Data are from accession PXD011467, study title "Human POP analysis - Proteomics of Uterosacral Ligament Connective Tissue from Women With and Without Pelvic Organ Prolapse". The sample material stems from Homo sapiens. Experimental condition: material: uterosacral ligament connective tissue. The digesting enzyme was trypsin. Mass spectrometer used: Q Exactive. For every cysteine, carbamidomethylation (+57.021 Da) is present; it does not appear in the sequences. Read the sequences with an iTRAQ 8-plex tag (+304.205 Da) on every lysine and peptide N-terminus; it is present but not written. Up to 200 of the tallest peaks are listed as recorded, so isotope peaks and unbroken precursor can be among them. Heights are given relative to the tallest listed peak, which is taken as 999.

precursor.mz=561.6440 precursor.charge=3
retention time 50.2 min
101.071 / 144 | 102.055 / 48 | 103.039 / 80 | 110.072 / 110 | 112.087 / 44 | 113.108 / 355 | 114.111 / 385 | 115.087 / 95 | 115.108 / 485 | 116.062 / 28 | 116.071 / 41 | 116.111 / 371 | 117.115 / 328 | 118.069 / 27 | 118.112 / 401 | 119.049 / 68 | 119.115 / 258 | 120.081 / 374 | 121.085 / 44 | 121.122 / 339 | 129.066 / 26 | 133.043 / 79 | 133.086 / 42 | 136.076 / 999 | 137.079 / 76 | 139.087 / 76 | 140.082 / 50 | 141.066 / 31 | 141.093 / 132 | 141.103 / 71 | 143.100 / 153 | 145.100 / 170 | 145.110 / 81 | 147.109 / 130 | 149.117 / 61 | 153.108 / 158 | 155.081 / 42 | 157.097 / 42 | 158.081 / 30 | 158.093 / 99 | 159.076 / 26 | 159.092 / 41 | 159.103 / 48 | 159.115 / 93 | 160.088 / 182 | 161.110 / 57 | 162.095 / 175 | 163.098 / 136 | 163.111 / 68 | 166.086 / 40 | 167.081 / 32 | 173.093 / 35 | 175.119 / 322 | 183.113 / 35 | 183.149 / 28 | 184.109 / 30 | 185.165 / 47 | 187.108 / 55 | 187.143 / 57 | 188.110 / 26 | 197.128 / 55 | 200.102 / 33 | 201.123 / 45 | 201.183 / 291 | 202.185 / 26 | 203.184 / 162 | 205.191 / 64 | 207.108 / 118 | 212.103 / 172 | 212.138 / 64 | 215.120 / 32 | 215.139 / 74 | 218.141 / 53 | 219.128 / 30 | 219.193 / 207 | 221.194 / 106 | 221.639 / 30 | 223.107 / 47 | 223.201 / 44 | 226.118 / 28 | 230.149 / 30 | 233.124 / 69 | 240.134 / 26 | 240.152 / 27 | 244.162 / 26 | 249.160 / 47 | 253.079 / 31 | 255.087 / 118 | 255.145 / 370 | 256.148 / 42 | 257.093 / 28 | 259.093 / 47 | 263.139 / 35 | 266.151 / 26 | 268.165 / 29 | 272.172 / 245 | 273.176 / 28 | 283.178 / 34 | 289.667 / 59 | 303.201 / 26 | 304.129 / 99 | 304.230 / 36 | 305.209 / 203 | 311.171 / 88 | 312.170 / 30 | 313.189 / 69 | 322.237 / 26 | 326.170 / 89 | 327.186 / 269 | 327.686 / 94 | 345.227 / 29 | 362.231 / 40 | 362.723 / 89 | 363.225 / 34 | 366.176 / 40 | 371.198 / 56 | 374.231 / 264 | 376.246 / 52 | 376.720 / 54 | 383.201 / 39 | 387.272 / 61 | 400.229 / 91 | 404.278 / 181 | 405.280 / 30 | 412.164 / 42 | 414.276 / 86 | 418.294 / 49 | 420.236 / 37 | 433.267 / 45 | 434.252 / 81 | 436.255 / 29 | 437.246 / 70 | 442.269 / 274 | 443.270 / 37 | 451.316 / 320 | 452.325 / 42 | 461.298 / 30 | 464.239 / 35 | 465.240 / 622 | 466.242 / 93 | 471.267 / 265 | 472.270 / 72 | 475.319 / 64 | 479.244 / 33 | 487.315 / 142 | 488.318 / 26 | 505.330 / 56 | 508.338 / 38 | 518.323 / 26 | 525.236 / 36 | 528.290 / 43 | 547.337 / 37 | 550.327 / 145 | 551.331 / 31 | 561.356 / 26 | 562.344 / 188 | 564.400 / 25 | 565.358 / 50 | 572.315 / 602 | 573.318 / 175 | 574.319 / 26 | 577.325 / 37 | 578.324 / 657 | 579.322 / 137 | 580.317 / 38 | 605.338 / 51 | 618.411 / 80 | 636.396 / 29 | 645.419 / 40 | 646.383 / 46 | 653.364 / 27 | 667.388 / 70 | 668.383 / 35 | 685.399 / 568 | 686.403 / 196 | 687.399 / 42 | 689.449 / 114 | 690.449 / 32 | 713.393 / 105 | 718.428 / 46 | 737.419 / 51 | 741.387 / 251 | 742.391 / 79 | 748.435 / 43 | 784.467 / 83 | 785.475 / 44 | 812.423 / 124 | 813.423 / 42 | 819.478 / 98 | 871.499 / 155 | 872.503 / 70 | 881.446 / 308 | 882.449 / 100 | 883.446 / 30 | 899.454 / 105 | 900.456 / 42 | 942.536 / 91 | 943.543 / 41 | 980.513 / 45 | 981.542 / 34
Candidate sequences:
#1 CLYASVLTAQPR, firm, 99%
Theoretical neutral mass: 1681.9128 Da
Mass error: -1.6 ppm
Share of listed intensity explained: 53%
Protein: Elongation factor 2 (EEF2, P13639)
Residues: 728-739
Taxon: Homo sapiens
Observed mass: 1681.910 Da
Peak identities: 175.12 is y1 | 272.17 is y2 | 400.23 is y3 | 471.27 is y4 | 572.32 is y5 | 685.40 is y6 | 784.47 is y7 | 871.50 is y8 | 436.26 is y8 2+ | 942.54 is y9 | 465.24 is b1 | 578.32 is b2 | 741.39 is b3 | 812.42 is b4 | 899.45 is b5 | 158.09 is y1-NH3 | 255.15 is y2-NH3 | 383.20 is y3-NH3 | 667.39 is y6-H2O | 881.45 is b5-H2O | 980.51 is b6-H2O | 437.25 is a1 | 550.33 is a2 | 713.39 is a3 | 141.07 is int. AS-H2O | 155.08 is int. TA-H2O | 159.08 is int. AS | 173.09 is int. TA | 187.11 is int. SV | 187.14 is int. LT-CO | 197.13 is int. LT-H2O | 200.10 is int. AQ | 215.14 is int. LT | 226.12 is int. QP | 101.07 is Imm-Q | 112.09 is Imm-R-NH3 | 133.04 is Imm-C(cam) | 136.08 is Imm-Y | 113.11 is reporter | 114.11 is reporter | 115.11 is reporter | 116.11 is reporter | 117.12 is reporter | 118.11 is reporter | 119.12 is reporter | 121.12 is reporter | 137.08 is Imm-Y iso1 | 256.15 is y2-NH3 iso1 | 273.18 is y2 iso1 | 466.24 is b1 iso1 | 472.27 is y4 iso1 | 551.33 is a2 iso1 | 573.32 is y5 iso1 | 574.32 is y5 iso2 | 579.32 is b2 iso1 | 686.40 is y6 iso1 | 742.39 is b3 iso1 | 785.48 is y7 iso1 | 813.42 is b4 iso1 | 872.50 is y8 iso1 | 882.45 is b5-H2O iso1 | 883.45 is b5-H2O iso2 | 900.46 is b5 iso1 | 943.54 is y9 iso1